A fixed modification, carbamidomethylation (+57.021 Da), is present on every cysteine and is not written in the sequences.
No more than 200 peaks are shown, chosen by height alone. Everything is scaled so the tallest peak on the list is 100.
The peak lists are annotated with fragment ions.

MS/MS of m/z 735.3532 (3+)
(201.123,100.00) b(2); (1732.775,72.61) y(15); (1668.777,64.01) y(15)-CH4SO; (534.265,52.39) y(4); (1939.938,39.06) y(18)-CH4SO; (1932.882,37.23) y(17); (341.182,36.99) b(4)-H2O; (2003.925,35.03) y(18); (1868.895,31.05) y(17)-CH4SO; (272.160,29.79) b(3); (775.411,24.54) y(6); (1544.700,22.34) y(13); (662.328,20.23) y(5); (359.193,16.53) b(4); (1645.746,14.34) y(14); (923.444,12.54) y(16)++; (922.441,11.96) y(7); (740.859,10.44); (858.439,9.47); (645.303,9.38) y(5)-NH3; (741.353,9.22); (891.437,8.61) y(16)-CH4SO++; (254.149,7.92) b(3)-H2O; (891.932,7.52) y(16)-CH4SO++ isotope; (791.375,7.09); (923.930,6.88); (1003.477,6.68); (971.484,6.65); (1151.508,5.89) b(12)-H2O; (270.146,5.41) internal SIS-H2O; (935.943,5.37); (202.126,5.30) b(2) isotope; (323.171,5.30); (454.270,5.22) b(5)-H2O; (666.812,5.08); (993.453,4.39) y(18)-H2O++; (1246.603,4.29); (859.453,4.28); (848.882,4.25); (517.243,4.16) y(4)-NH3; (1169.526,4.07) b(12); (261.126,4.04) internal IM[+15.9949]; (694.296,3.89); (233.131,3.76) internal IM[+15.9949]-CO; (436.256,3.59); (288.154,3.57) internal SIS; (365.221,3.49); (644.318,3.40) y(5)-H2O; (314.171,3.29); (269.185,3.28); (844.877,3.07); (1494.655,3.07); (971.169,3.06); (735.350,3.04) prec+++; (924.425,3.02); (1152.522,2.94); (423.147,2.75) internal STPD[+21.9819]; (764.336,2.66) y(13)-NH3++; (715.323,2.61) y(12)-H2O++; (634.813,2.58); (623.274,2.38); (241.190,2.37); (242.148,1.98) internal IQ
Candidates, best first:
- SLASISTPDSSTIM[+15.9949]IQPFDR + a sodium ion in place of a proton (+21.982 Da) (site open) (90%)
Observed mass: 2203.038 Da

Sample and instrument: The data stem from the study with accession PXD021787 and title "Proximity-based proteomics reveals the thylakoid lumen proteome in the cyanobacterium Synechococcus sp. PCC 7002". The study covers Synechococcus sp. and Picosynechococcus sp. PCC 7002. Sample conditions: strain: PCC 7002; material: cells; medium: A+ medium, 37 °C, continuous light; treatment: biotin-phenol 2.5 mM 30 min then H2O2 10 mM 1 min (APEX2 labelling); extract: streptavidin enrichment of biotinylated proteins, on-bead trypsin digest. Enzyme: trypsin. For these measurements the instrument was Q Exactive HF-X. Multiply charged fragments may be listed at their singly charged m/z, since the data were charge-deconvoluted.